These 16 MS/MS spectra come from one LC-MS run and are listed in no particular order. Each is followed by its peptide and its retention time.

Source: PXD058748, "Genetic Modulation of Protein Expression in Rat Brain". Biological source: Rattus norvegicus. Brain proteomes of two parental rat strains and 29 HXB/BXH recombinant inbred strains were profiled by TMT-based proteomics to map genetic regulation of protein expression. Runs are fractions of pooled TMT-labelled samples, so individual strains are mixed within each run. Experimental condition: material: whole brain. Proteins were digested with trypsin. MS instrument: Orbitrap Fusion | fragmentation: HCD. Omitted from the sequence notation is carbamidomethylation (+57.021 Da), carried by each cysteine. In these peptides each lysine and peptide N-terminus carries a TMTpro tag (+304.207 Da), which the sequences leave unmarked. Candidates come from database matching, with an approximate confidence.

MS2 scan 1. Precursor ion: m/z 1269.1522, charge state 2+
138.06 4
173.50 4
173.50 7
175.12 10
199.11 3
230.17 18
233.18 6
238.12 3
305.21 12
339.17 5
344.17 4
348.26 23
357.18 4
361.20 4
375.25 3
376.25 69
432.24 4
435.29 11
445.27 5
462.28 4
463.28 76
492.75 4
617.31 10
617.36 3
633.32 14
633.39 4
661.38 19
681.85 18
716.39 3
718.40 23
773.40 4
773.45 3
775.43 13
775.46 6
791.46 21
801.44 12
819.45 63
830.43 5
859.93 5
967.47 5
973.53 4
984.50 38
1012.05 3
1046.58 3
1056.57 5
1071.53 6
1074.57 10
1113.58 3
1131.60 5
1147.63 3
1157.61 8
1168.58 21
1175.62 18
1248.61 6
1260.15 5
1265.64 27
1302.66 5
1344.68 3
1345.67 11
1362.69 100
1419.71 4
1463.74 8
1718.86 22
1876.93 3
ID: ASPTGTPGTTPPPSPGGGVGGAAWR (99%)
Peaks accounted for: y1 175.12 | int PT 199.11 | tag ion 305.21 | int PSPG 339.17 | y2-NH3 344.17 | a1 348.26 | int PTGT 357.18 | y2 361.20 | b1 376.25 | y3 432.24 | a2 435.29 | b2-H2O 445.27 | b2 463.28 | y6 617.31 | y14++ 633.32 | a4 633.39 | b4 661.38 | y15++ 681.85 | y7 716.39 | b5 718.40 | y8 773.40 | a6 791.46 | b6-H2O 801.44 | b6 819.45 | y9 830.43 | y19++ 859.93 | y11-NH3 967.47 | b8 973.53 | y11 984.50 | a9 1046.58 | b9-H2O 1056.57 | y12 1071.53 | b9 1074.57 | a10 1147.63 | b10-H2O 1157.61 | y13 1168.58 | b10 1175.62 | y14-NH3 1248.61 | precursor-H2O++ 1260.15 | y14 1265.64 | y15-H2O 1344.68 | y15-NH3 1345.67 | y15 1362.69 | y16 1463.74 | y19 1718.86 | y21 1876.93
RT: 47.1 min

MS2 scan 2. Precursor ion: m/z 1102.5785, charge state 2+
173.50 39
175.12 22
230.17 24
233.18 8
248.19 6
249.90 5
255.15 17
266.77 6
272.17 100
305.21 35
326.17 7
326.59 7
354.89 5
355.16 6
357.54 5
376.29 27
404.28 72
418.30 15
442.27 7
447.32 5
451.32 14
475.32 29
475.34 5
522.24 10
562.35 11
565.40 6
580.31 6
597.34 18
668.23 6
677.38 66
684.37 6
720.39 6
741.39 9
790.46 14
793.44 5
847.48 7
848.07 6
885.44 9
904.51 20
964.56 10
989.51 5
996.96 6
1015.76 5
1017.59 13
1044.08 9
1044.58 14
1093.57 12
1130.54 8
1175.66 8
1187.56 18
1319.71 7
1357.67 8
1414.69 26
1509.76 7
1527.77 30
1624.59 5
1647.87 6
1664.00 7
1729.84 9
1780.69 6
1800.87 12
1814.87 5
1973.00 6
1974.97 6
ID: VASDLGGLGTGSGSGSPVEPR (99%)
Peaks accounted for: y1 175.12 | y2-NH3 255.15 | y2 272.17 | tag ion 305.21 | int PVE 326.17 | a1 376.29 | b1 404.28 | a2 447.32 | b2 475.32 | b3 562.35 | y5-NH3 580.31 | y5 597.34 | b4 677.38 | y6 684.37 | y7 741.39 | b5 790.46 | b6 847.48 | y9 885.44 | b7 904.51 | b8 1017.59 | precursor-H2O++ 1093.57 | y12 1130.54 | b10 1175.66 | y13 1187.56 | b12 1319.71 | y15 1357.67 | y16 1414.69 | y17-H2O 1509.76 | y17 1527.77 | y19 1729.84 | y20 1800.87
RT: 57.1 min

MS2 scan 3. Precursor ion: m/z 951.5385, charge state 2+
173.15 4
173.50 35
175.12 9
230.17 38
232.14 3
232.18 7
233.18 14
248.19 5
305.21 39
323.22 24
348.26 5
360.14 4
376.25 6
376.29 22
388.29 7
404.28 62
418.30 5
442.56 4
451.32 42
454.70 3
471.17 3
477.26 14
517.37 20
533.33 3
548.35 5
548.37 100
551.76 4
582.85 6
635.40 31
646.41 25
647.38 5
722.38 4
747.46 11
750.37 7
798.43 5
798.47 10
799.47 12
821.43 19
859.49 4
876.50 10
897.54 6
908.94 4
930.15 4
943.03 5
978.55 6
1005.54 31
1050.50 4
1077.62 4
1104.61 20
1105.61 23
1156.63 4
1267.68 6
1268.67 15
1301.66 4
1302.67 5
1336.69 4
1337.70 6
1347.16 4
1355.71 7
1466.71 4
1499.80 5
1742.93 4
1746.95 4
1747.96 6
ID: VLETEEVYSPK (99%)
Peaks accounted for: tag ion 305.21 | int ETE 360.14 | a1 376.29 | b1 404.28 | y1 451.32 | b2 517.37 | y2 548.37 | y3 635.40 | b3 646.41 | b4 747.46 | y4 798.47 | b5 876.50 | y5 897.54 | precursor-NH3++ 943.03 | b6 1005.54 | b7 1104.61 | b7 iso1 1105.61 | b8 1267.68 | b9-H2O 1336.69 | b9-H2O iso1 1337.70
RT: 60.8 min

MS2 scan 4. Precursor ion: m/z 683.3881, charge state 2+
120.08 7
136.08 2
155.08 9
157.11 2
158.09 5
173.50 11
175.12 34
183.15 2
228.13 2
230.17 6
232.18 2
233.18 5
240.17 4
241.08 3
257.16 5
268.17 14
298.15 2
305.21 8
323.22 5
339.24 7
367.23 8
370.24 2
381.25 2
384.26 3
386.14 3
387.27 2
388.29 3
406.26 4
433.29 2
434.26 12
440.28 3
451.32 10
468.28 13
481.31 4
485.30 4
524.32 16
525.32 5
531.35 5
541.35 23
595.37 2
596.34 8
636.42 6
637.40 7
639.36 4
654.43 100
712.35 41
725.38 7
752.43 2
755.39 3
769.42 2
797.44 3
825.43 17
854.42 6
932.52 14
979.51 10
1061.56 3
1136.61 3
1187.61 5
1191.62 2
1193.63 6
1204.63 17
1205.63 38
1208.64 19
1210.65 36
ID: EYDIPGLVR (99%)
Peaks accounted for: imm. Y 136.08 | int PG 155.08 | y1-H2O 157.11 | y1-NH3 158.09 | y1 175.12 | y2-NH3 257.16 | int IPG 268.17 | tag ion 305.21 | int PGLV 367.23 | y3-NH3 370.24 | int IPGL 381.25 | y3 387.27 | a1 406.26 | b1 434.26 | y5-NH3 524.32 | y5 541.35 | y6-NH3 637.40 | y6 654.43 | b3 712.35 | y7-NH3 752.43 | a4 797.44 | b4 825.43 | y8 932.52 | b6 979.51
RT: 65.4 min

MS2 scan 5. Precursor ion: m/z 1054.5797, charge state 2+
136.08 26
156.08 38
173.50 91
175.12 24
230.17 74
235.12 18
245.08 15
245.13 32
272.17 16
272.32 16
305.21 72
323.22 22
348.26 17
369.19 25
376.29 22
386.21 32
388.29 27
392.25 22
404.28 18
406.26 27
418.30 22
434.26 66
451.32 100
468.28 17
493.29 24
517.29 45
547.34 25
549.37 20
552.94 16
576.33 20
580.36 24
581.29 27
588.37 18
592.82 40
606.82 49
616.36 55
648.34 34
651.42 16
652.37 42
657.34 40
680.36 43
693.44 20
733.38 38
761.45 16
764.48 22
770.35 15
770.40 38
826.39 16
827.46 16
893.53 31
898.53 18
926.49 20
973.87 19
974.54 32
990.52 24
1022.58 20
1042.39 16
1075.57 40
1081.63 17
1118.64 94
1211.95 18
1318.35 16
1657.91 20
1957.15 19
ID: EM(ox)VPNVPQEALEK (99%)
Peaks accounted for: tag ion 305.21 | a1 406.26 | b1 434.26 | y1 451.32 | b2-CH4SO 517.29 | y2 580.36 | b2 581.29 | b3-CH4SO 616.36 | a3 652.37 | b3 680.36 | y3 693.44 | y4 764.48 | b5-CH4SO 827.46 | y5 893.53 | b6 990.52 | precursor-CH4SO++ 1022.58 | y7 1118.64
RT: 71.6 min

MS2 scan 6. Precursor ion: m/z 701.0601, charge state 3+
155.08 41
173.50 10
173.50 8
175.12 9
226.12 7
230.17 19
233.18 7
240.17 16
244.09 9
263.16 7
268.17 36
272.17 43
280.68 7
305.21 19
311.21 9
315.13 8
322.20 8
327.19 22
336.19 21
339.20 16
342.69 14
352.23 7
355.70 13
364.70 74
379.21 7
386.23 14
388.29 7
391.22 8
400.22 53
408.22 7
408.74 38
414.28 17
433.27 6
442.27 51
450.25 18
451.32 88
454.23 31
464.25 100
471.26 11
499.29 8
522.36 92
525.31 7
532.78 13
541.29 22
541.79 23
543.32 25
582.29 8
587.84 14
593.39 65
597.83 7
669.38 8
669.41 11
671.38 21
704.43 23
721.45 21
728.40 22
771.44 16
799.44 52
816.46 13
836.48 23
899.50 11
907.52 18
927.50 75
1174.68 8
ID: HTQGAQPGLADQAAK (99%)
Peaks accounted for: int PG 155.08 | int QP 226.12 | int DQ 244.09 | b2-H2O++ 263.16 | int PGL 268.17 | tag ion 305.21 | int ADQ 315.13 | b3-H2O++ 327.19 | b3++ 336.19 | int PGLA 339.20 | b4-H2O++ 355.70 | b4++ 364.70 | b5-H2O++ 391.22 | b5++ 400.22 | a1 414.28 | b1 442.27 | y1 451.32 | int PGLAD 454.23 | b6++ 464.25 | y2 522.36 | b2-H2O 525.31 | b8-NH3++ 532.78 | b8++ 541.29 | b8++ iso1 541.79 | b2 543.32 | int PGLADQ 582.29 | y9++ 587.84 | y3 593.39 | b9++ 597.83 | b3 671.38 | y4-NH3 704.43 | y4 721.45 | b4 728.40 | a5 771.44 | b5 799.44 | y5 836.48 | a6 899.50 | y6 907.52 | b6 927.50 | y9 1174.68
RT: 22.9 min

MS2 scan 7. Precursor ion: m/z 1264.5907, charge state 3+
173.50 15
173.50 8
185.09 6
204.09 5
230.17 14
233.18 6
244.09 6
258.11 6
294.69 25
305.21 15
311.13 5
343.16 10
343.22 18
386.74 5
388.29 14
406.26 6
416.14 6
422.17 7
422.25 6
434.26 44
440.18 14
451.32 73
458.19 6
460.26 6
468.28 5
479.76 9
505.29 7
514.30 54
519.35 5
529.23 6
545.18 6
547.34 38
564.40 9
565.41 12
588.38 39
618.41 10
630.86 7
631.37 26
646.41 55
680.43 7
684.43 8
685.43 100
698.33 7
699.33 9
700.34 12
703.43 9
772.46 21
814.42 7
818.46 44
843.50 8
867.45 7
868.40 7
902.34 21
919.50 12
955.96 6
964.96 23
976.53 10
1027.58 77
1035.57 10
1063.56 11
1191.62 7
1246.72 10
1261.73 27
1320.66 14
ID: ELVGDTGSQEGDNEQPSGSEAEEDPSASPHK (99%)
Peaks accounted for: int PS 185.09 | int NE 244.09 | int QE 258.11 | y2++ 294.69 | tag ion 305.21 | int PSAS 343.16 | y3++ 343.22 | y4++ 386.74 | a1 406.26 | int EGDN 416.14 | y5++ 422.25 | b1 434.26 | y1 451.32 | int PSGSE 458.19 | y7-H2O++ 505.29 | y7++ 514.30 | a2 519.35 | int PSGSEA 529.23 | b2 547.34 | y2 588.38 | a3 618.41 | b3 646.41 | y3 685.43 | b4 703.43 | y4 772.46 | b5 818.46 | y5 843.50 | b6 919.50 | y16-H2O++ 955.96 | y16++ 964.96 | b7 976.53 | y7 1027.58 | b8 1063.56 | b9 1191.62 | b10 1320.66
RT: 34.3 min

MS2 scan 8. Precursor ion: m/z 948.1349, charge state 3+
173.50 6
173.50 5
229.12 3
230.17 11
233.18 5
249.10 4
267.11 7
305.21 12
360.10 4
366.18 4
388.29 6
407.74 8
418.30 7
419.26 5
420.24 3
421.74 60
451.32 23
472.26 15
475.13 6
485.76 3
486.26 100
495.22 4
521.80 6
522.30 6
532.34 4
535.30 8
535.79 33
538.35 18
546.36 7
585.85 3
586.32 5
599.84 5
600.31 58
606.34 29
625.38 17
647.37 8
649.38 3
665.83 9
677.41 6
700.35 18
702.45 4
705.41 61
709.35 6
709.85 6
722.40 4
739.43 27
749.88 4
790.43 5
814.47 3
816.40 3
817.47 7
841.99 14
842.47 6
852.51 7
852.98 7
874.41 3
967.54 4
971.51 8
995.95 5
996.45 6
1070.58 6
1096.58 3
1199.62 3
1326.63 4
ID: TEAVHEVEMSVDDEDINSSK (99%)
Peaks accounted for: int EV 229.12 | int HE-H2O 249.10 | int HE 267.11 | tag ion 305.21 | int DDE 360.10 | int VHE 366.18 | b5++ 421.74 | y1 451.32 | int DDED 475.13 | b6++ 486.26 | int HEVE 495.22 | b2 535.30 | b7++ 535.79 | y2 538.35 | b8++ 600.31 | b3 606.34 | y3 625.38 | b9++ 665.83 | a4 677.41 | b10-H2O++ 700.35 | b4 705.41 | b10++ 709.35 | b10++ iso1 709.85 | y4-NH3 722.40 | y4 739.43 | b11-H2O++ 749.88 | a5 814.47 | b12++ 816.40 | b5 842.47 | y5 852.51 | y6 967.54 | b6 971.51 | b15++ 995.95 | b15++ iso1 996.45 | b7 1070.58 | y7 1096.58 | b8 1199.62 | y9 1326.63
RT: 66.8 min

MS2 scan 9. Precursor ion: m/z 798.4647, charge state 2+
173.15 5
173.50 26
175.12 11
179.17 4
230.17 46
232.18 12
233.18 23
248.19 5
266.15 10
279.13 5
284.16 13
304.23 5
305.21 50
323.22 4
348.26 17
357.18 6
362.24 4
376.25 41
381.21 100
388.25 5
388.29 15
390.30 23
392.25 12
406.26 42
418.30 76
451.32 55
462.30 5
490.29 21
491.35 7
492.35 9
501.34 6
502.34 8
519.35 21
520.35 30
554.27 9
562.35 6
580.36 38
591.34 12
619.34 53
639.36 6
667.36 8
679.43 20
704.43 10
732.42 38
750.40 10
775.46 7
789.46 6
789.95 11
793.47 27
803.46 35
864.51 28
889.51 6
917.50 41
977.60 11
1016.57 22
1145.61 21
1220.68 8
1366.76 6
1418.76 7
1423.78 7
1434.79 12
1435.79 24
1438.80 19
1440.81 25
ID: ANELANVEK (99%)
Peaks accounted for: tag ion 305.21 | a1 348.26 | int NEL 357.18 | b1 376.25 | y1 451.32 | a2 462.30 | b2 490.29 | y2-H2O 562.35 | y2 580.36 | a3 591.34 | b3 619.34 | y3 679.43 | a4 704.43 | b4 732.42 | y4-H2O 775.46 | precursor-H2O++ 789.46 | precursor-NH3++ 789.95 | y4 793.47 | b5 803.46 | y5 864.51 | a6 889.51 | b6 917.50 | y6 977.60 | b7 1016.57 | b8 1145.61 | y8 1220.68
RT: 43.8 min

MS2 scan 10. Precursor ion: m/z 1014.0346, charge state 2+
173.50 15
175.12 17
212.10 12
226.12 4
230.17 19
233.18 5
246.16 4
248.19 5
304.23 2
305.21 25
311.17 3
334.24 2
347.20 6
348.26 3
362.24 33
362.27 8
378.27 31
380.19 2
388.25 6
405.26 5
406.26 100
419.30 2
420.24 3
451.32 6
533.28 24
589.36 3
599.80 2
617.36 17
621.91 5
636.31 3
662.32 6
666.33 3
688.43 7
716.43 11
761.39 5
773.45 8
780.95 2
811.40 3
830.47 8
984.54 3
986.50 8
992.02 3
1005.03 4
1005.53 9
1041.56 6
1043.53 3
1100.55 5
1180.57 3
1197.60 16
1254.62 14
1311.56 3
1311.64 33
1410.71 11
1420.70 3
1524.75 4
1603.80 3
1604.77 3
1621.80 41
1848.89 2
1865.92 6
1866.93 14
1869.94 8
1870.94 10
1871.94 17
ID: TPNVGGPGGPQVEWTAR (99%)
Peaks accounted for: y1 175.12 | int PN 212.10 | int PQ 226.12 | y2 246.16 | tag ion 305.21 | int PNV 311.17 | y3 347.20 | a1 378.27 | b1 406.26 | y4 533.28 | a3 589.36 | b3 617.36 | y5 662.32 | a4 688.43 | b4 716.43 | y6 761.39 | b5 773.45 | y16++ 811.40 | b6 830.47 | b8 984.54 | y8 986.50 | precursor-H2O++ 1005.03 | precursor-NH3++ 1005.53 | b9 1041.56 | y9 1043.53 | y10 1100.55 | y11-NH3 1180.57 | y11 1197.60 | y12 1254.62 | y13 1311.64 | y14 1410.71 | y15 1524.75 | y16-H2O 1603.80 | y16-NH3 1604.77 | y16 1621.80
RT: 53.2 min

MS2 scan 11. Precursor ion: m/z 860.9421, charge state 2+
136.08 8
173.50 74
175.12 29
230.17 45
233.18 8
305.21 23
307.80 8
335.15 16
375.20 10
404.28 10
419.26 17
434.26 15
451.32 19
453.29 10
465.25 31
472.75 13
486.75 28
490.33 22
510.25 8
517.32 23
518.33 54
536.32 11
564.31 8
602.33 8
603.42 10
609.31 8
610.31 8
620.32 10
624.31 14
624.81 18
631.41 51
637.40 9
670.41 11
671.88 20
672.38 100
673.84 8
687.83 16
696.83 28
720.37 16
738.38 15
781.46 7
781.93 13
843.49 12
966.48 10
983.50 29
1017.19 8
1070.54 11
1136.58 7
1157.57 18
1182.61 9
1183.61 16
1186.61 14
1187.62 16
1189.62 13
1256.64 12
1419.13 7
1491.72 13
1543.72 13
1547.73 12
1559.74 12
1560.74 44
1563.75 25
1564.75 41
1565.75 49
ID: CVSSPHFQVAER (99%)
Peaks accounted for: y1 175.12 | tag ion 305.21 | y3 375.20 | b1 465.25 | b6++ 486.75 | int PHFQ 510.25 | a2 536.32 | b2 564.31 | y5 602.33 | int PHFQV 609.31 | b8++ 624.31 | b8++ iso1 624.81 | b9++ 673.84 | b4-H2O 720.37 | b4 738.38 | y8-NH3 966.48 | y8 983.50 | y9 1070.54 | y10 1157.57 | y11 1256.64
RT: 31.3 min

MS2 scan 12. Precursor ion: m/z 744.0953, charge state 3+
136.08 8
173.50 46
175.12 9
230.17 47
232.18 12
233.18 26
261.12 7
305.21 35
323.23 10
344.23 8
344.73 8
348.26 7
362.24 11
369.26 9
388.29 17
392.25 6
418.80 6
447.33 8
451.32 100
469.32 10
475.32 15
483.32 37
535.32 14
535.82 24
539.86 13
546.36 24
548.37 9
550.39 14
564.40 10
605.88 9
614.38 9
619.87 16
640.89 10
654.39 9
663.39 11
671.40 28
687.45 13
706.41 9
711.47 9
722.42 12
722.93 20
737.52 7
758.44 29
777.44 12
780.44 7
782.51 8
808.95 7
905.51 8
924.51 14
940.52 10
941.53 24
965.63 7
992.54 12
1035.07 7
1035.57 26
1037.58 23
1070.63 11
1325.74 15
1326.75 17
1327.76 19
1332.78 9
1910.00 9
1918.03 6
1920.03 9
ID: KVELCSFSGYK (99%)
Peaks accounted for: imm. Y 136.08 | tag ion 305.21 | b1++ 369.26 | b2++ 418.80 | y1 451.32 | b3++ 483.32 | b4++ 539.86 | y2 614.38 | b5++ 619.87 | b6++ 663.39 | y3 671.40 | b1 737.52 | y4 758.44 | b8++ 780.44 | b9++ 808.95 | y5 905.51 | b3 965.63 | y6 992.54
RT: 66.5 min

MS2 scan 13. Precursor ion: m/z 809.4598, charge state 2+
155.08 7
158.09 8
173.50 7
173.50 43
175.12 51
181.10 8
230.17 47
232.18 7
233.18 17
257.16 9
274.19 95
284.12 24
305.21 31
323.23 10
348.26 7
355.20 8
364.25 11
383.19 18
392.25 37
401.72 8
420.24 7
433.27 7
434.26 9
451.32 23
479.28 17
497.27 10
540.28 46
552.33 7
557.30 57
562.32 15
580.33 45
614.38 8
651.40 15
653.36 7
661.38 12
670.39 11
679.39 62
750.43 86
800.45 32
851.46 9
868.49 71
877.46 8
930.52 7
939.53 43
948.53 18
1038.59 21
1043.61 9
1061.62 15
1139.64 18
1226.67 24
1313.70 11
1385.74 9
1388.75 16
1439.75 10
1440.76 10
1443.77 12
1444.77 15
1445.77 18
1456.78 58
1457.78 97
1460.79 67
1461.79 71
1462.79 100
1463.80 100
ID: SSTVAPTLPGEVR (99%)
Peaks accounted for: int PG 155.08 | y1-NH3 158.09 | y1 175.12 | y2-NH3 257.16 | y2 274.19 | int PGE 284.12 | tag ion 305.21 | a1 364.25 | int PGEV 383.19 | b1 392.25 | b2 479.28 | y5-NH3 540.28 | a3 552.33 | y5 557.30 | b3-H2O 562.32 | b3 580.33 | a4 651.40 | y6-NH3 653.36 | b4-H2O 661.38 | y6 670.39 | b4 679.39 | b5 750.43 | precursor-H2O++ 800.45 | y8-NH3 851.46 | y8 868.49 | b7-H2O 930.52 | y9 939.53 | b7 948.53 | y10 1038.59 | b8-H2O 1043.61 | b8 1061.62 | y11 1139.64 | y12 1226.67
RT: 44.3 min

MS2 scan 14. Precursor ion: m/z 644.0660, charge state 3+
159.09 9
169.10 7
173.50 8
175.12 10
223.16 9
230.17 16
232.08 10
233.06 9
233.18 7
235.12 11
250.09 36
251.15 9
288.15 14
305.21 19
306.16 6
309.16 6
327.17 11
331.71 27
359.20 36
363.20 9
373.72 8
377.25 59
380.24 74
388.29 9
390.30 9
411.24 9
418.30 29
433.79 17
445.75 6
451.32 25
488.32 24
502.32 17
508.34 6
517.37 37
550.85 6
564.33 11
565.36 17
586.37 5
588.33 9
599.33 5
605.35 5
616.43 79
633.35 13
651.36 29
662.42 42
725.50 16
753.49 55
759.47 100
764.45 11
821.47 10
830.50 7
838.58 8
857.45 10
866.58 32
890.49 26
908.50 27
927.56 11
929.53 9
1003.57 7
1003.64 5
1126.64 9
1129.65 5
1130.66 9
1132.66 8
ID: IVVHLHPAPPNK (99%)
Peaks accounted for: int PA 169.10 | int HL-CO 223.16 | int HP 235.12 | int HL 251.15 | tag ion 305.21 | int HPA 306.16 | int PPN 309.16 | y3++ 331.71 | b4++ 377.25 | y4++ 380.24 | a1 390.30 | b1 418.30 | b5++ 433.79 | y1 451.32 | b6++ 502.32 | b2 517.37 | b7++ 550.85 | y2 565.36 | b8++ 586.37 | b3 616.43 | y3 662.42 | a4 725.50 | b4 753.49 | y4 759.47 | y5 830.50 | a5 838.58 | b5 866.58 | y6 927.56 | b6 1003.64
RT: 46.9 min

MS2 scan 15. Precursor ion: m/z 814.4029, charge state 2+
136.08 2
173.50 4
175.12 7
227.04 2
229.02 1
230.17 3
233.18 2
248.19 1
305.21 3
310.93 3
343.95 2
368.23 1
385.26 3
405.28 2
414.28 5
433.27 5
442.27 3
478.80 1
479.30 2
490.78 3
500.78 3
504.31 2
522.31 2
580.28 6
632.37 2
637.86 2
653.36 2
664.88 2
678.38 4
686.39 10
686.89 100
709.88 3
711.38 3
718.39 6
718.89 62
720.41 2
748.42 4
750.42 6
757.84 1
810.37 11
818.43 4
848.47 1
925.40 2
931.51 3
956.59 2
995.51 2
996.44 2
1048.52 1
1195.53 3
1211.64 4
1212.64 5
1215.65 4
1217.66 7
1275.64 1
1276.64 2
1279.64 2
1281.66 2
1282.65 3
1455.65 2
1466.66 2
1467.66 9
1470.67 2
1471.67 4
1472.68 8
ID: QAQADTEGGYQR (99%)
Peaks accounted for: imm. Y 136.08 | y1 175.12 | tag ion 305.21 | a1 405.28 | b1 433.27 | b2 504.31 | y5 580.28 | b3 632.37 | y7 810.37 | b5 818.43 | y8 925.40 | y9 996.44 | b7 1048.52 | y11 1195.53
RT: 13.4 min

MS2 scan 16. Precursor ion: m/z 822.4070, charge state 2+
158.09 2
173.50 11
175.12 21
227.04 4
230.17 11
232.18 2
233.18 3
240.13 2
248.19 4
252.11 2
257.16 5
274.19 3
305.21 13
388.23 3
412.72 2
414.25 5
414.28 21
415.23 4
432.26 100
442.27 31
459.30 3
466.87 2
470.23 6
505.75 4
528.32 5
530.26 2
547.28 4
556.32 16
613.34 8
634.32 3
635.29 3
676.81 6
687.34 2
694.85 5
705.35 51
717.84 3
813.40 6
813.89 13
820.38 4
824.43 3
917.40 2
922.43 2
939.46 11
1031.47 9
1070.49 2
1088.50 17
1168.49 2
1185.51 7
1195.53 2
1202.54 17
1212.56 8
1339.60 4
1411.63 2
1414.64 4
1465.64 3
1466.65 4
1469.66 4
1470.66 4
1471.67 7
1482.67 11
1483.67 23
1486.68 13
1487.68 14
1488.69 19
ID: HNGPNDASDGTVR (99%)
Peaks accounted for: y1-NH3 158.09 | y1 175.12 | y2-NH3 257.16 | y2 274.19 | tag ion 305.21 | y4-H2O 414.25 | a1 414.28 | y4-NH3 415.23 | y4 432.26 | b1 442.27 | b6++ 470.23 | b7++ 505.75 | a2 528.32 | y5-NH3 530.26 | y5 547.28 | b2 556.32 | b3 613.34 | y6 634.32 | b10++ 635.29 | b11-H2O++ 676.81 | y7-H2O 687.34 | y7 705.35 | precursor-H2O++ 813.40 | precursor-NH3++ 813.89 | y8 820.38 | b5 824.43 | y9-NH3 917.40 | b6-NH3 922.43 | b6 939.46 | y10 1031.47 | y11-H2O 1070.49 | y11 1088.50 | y12-NH3 1185.51 | b9-NH3 1195.53 | y12 1202.54 | b9 1212.56
RT: 12.0 min